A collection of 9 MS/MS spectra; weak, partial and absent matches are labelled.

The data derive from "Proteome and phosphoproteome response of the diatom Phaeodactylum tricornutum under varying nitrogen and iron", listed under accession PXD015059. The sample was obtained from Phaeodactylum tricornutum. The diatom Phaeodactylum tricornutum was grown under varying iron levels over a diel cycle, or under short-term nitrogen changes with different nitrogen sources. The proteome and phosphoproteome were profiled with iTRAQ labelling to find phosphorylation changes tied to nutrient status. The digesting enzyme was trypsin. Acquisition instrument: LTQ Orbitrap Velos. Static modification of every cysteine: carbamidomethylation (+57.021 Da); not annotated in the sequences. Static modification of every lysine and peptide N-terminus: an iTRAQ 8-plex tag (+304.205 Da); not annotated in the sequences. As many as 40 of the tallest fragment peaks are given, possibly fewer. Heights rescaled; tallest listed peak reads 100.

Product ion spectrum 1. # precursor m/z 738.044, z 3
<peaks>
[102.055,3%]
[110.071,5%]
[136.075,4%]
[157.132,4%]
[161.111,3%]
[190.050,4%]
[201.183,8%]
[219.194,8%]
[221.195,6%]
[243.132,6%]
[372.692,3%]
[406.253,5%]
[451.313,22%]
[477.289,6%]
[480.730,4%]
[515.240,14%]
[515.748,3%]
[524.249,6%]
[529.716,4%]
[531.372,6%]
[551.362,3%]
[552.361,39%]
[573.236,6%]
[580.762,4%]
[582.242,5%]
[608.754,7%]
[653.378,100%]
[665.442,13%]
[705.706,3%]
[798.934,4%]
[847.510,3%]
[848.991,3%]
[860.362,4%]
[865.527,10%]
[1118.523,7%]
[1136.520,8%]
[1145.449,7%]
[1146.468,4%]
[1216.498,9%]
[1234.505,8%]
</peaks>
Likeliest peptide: TATS[Phospho]DSESAIQ[Deamidated]AITK (50%); or TATS[Phospho]DSESAIQAITK selected as M+1 (20%); or TAT[Phospho]SDSESAIQAITK selected as M+1 (10%); or none of these (20%)
Organism: Phaeodactylum tricornutum
Annotated peaks, assuming the first: y2 552.36, y1 451.31, y3 665.44, y5 865.53, b9-H2O 1216.50, b9 1234.51, b9-H3PO4 1136.52, b8-H2O 1145.45, b2 477.29, b1 406.25, b5 860.36, Imm-E 102.06, y5-H2O 847.51

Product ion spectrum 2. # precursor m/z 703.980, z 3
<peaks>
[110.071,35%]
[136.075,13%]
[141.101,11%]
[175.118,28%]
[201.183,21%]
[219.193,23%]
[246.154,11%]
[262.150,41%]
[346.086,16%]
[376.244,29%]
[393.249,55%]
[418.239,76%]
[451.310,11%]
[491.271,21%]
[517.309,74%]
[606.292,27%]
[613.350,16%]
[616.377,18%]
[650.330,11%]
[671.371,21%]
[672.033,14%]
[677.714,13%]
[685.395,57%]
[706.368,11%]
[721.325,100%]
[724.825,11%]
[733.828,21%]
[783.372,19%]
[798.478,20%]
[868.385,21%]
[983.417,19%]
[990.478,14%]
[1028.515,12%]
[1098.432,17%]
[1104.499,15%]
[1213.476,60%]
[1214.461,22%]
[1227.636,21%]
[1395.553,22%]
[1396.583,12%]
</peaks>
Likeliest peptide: ADDDFDDDIS[Phospho]VVGVSR selected as M+1 (99%)
Modifications: phosphorylation on S10
Calculated monoisotopic mass: 2107.9254 Da
Explained intensity: 64%
Bond coverage: 14 of 15
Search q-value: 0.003
Organism: Phaeodactylum tricornutum
Annotated peaks: b4 721.33, y4 418.24, y5 517.31, b8 1213.48, y7-H3PO4 685.40, y2 262.15, b1 376.24, y1 175.12, b3 606.29, b10-H3PO4 1395.55, b2 491.27, b5 868.39, y8-H3PO4 798.48, b6 983.42, y7 783.37, y6 616.38, b7 1098.43, int. DDD 346.09, y10-H3PO4 1028.52

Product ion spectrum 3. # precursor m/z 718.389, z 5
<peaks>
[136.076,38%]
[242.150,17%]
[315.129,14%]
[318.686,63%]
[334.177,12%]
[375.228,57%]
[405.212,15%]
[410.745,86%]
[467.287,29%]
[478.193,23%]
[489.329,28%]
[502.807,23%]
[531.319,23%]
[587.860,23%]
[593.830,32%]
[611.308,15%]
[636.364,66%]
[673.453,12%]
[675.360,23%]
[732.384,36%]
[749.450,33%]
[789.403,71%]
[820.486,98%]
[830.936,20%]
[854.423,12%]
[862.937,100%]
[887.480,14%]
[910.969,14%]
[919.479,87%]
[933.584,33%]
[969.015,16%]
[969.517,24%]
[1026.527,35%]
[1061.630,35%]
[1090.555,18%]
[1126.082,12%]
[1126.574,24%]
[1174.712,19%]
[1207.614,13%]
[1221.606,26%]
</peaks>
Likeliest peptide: LAM[Oxidation]LAIAGIYAQDILFNNYGDMLFKR selected as M+2 (30%); or LAM[Oxidation]LAIAGIYAQDILFNN[Deamidated]YGDMLFKR selected as M+1 (25%); or LAM[Oxidation]LAIAGIYAQDILFN[Deamidated]NYGDMLFKR selected as M+1 (25%); or LAM[Oxidation]LAIAGIYAQ[Deamidated]DILFNNYGDMLFKR selected as M+1 (10%)
Deamidation and a 13C precursor both add about 1 Da.
Organism: Phaeodactylum tricornutum
Annotated peaks, assuming the first: b5 820.49, b3 636.36, Imm-Y 136.08, b8 1061.63, b4 749.45, b2 489.33, int. YAQD 478.19, b9 1174.71, int. IAG 242.15, int. AGIY 405.21, int. AQD 315.13, int. GIY 334.18

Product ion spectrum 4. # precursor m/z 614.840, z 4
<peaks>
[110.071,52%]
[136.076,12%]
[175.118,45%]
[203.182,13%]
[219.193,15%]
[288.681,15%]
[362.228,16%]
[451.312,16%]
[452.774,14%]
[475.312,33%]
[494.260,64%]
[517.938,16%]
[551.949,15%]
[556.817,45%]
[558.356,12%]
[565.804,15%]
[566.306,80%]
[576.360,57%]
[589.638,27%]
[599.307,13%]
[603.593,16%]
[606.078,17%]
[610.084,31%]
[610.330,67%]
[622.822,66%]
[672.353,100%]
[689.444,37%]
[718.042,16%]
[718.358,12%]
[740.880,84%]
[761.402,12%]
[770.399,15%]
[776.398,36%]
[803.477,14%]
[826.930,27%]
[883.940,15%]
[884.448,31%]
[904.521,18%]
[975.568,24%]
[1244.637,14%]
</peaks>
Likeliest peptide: GITINTAHVEYETKDR selected as M+1 (99%)
Modifications: only the fixed ones
Calculated monoisotopic mass: 2454.3328 Da
Explained intensity: 77%
Bond coverage: 10 of 15
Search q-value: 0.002
Organism: Phaeodactylum tricornutum
Annotated peaks: y8++ 672.35, y9++ 740.88, p-NH3++++ 610.33, y7++ 622.82, y9+++ 494.26, b3 576.36, Imm-H 110.07, b8++ 556.82, y1 175.12, b4 689.44, y10++ 776.40, b2 475.31, p-H2O++++ 610.08, y12++ iso1 884.45, y12+++ 589.64, y11++ 826.93, b7 975.57, b6 904.52, b1 362.23, y10+++ 517.94, y12++ 883.94, y7 1244.64, b5 803.48, Imm-Y 136.08, b3-H2O 558.36

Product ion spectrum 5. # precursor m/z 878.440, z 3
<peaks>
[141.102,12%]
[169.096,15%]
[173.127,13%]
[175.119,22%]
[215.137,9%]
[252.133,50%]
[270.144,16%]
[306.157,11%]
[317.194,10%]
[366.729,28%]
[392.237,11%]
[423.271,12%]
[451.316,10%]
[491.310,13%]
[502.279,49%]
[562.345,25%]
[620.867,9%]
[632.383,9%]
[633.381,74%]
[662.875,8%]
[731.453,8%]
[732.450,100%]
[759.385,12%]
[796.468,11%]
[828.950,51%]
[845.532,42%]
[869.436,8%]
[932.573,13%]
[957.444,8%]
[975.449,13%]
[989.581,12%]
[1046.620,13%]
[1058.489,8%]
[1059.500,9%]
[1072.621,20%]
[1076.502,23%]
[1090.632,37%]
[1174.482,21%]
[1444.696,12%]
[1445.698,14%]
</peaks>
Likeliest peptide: SVAAVISGTPATVTSETSS[Phospho]PVMR selected as M+1 (70%); or SVAAVISGTPATVTSETS[Phospho]SPVMR selected as M+1 (15%); or SVAAVISGTPATVTSET[Phospho]SSPVMR selected as M+1 (10%)
The doubt is over which residue is modified.
Organism: Phaeodactylum tricornutum
Annotated peaks, assuming the first: b5 732.45, b4 633.38, int. TPA-H2O 252.13, y4 502.28, b6 845.53, b9 1090.63, b3 562.35, y10-H3PO4 1076.50, y1 175.12, y10 1174.48, b9-H2O 1072.62, int. TPA 270.14, int. PA 169.10, y14-H3PO4 iso1 1445.70, b7 932.57, b2 491.31, y9-H3PO4 975.45, y14-H3PO4 1444.70, b8 989.58, int. PA-CO 141.10, y7-H3PO4 759.39, y2 306.16, b1 392.24

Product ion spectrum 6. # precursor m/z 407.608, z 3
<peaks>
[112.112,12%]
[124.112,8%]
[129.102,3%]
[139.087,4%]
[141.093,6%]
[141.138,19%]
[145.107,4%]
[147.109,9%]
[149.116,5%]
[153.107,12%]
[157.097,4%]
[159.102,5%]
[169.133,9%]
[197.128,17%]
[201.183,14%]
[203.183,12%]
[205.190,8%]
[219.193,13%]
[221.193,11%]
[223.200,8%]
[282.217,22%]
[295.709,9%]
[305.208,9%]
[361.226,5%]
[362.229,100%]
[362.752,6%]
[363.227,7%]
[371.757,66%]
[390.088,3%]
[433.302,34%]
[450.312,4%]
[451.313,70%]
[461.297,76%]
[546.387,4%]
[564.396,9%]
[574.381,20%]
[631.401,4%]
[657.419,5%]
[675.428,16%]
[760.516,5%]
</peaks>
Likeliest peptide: no peptide assigned

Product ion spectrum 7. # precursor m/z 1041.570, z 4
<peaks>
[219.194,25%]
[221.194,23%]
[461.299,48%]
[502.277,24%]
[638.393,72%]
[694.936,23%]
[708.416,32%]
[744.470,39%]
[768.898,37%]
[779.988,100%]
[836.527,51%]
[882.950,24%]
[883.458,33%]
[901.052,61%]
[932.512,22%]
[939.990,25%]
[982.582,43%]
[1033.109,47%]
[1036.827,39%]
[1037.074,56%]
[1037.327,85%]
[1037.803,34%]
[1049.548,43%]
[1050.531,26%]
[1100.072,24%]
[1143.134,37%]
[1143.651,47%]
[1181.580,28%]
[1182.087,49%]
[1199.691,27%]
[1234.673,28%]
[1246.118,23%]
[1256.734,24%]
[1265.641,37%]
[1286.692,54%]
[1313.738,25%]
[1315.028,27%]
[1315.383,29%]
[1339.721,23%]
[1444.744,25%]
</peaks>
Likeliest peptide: GVPLKGDIVAIEYTGYLIDGTIFDASHAEGK selected as M+1 (99%)
Modifications: only the fixed ones
Calculated monoisotopic mass: 4161.2766 Da
Explained intensity: 76%
Bond coverage: 16 of 30
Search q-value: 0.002
Organism: Phaeodactylum tricornutum
Annotated peaks: b10++ 779.99, p-NH3++++ iso1 1037.33, b7++ 638.39, b12++ 901.05, p-NH3++++ 1037.07, b11++ 836.53, y19++ iso1 1182.09, b2 461.30, b14++ 1033.11, y17++ 1049.55, b13++ 982.58, p-H2O++++ 1036.83, b9++ 744.47, b16++ 1143.13, y12++ 768.90, y9 1265.64, y14++ iso1 883.46, y4 708.42, y19++ 1181.58, y29+++ 1234.67, b17++ 1199.69, b19++ 1313.74, y7++ 502.28, y18++ 1100.07, y14++ 882.95, y20++ 1246.12, b8++ 694.94, y6 932.51

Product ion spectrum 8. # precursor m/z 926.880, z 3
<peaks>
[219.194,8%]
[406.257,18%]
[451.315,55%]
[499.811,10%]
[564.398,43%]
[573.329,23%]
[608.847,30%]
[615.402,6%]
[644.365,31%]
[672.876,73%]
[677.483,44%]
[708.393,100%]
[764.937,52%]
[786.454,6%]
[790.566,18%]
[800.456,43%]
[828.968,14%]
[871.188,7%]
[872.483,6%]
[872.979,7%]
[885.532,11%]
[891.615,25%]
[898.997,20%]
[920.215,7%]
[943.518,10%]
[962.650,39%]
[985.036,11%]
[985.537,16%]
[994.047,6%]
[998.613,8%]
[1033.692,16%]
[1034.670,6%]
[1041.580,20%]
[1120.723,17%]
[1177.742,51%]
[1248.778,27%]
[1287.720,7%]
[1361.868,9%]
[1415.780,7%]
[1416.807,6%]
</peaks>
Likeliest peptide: TPSPVVLM[Oxidation]AAGALAGSAATLLLK selected as M+2 (99%)
Modifications: oxidation on M8
Calculated monoisotopic mass: 2775.6393 Da
Explained intensity: 45%
Bond coverage: 16 of 22
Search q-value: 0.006
Organism: Phaeodactylum tricornutum
Annotated peaks: y1 451.32, y9 1177.74, y3 677.48, y2 564.40, y6 962.65, y10 1248.78, y5 891.62, b1 406.26, y4 790.57, y8 1120.72, y7 1033.69, b6 885.53, y11 1361.87, b7 998.61, b12 1415.78, b10 1287.72, p-H2O+++ 920.22, b5 786.45

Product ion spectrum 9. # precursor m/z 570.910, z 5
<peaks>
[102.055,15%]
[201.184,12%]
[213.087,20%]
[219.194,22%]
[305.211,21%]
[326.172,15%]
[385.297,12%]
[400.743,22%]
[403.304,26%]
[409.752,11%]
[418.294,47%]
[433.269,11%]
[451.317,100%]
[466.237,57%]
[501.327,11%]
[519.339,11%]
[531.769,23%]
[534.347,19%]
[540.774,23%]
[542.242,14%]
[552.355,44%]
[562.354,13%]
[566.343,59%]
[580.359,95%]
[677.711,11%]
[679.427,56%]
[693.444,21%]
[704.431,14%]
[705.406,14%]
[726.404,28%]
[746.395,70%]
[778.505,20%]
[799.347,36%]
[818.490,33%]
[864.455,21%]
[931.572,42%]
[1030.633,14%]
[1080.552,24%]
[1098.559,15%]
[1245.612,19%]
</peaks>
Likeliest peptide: LTQGCFSFLPDLTDQQIEK selected as M+2 (70%); or LTQGCFSFLPDLTDQ[Deamidated]QIEK selected as M+1 (15%); or LTQGCFSFLPDLTDQQ[Deamidated]IEK selected as M+1 (10%)
Deamidation and a 13C precursor both add about 1 Da.
Organism: Phaeodactylum tricornutum
Annotated peaks, assuming the first: y1 451.32, y2 580.36, b1 418.29, b7-H2O 1080.55, y3 693.44, b5 864.46, intact tag 305.21, b8 1245.61, b7 1098.56, int. LPD 326.17, Imm-E 102.06, int. PDLTD 542.24, b4 704.43, y2-H2O 562.35, b2-H2O 501.33, b2 519.34